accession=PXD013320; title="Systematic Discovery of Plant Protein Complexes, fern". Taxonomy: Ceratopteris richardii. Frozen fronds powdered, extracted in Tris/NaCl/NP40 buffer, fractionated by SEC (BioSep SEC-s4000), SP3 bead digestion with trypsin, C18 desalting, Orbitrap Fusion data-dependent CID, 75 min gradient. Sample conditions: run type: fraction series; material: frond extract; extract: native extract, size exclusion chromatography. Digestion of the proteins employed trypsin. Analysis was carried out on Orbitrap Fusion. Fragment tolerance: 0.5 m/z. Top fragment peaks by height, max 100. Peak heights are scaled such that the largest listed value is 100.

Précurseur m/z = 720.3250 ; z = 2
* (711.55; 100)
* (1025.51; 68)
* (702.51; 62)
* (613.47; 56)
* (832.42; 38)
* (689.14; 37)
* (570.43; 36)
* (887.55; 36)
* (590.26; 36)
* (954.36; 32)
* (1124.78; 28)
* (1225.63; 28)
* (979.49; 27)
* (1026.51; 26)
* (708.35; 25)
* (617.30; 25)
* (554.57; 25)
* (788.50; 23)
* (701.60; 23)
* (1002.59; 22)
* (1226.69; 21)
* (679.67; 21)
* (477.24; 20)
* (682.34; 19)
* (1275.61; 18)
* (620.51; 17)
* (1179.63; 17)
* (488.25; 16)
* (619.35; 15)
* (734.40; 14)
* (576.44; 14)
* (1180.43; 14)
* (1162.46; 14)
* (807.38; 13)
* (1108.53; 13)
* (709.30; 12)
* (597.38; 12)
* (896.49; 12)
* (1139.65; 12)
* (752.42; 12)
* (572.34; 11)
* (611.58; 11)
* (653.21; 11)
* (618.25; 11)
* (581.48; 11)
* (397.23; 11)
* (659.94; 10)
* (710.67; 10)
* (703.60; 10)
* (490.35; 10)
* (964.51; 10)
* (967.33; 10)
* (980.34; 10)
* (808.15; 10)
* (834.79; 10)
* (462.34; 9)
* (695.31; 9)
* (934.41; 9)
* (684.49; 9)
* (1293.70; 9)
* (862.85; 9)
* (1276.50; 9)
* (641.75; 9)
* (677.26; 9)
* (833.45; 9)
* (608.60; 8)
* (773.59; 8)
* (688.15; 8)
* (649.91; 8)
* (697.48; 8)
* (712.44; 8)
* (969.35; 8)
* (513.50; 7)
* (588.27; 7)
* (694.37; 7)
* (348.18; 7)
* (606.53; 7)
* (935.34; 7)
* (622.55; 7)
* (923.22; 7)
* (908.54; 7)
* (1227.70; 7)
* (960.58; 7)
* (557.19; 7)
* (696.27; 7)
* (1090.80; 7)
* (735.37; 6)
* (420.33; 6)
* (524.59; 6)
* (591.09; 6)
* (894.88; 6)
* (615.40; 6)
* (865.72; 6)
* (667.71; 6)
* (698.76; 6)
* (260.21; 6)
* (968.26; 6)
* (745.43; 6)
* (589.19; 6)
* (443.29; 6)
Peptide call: EMAEM(ox)SQEDILK, 99%
Modified residues: oxidation on M5; Cleavages seen: 8 of 11; From protein: Malic enzyme (KP509_22G025900, A0A8T2S3G5); Species: Ceratopteris richardii; Precursor neutral mass: 1438.635 Da; Stretches of unproven order: E1-M2, D9-I10, L11-K12
Fragment matches: 260.21 -> y2 | 488.25 -> y4 | 617.30 -> y5 | 745.43 -> y6 | 832.42 -> y7 | 979.49 -> y8 | 490.35 -> y8^2 | 1108.53 -> y9 | 1179.63 -> y10 | 695.31 -> b6 | 443.29 -> b4-H2O | 677.26 -> b6-H2O | 1275.61 -> b11-H2O | 590.26 -> y10^2 or b5-H2O | 1162.46 -> b10-H2O or y10-NH3 | 1293.70 -> b11 or y11-NH3 | 711.55 -> precursor-H2O^2 | 618.25 -> y5+i | 833.45 -> y7+i | 980.34 -> y8+i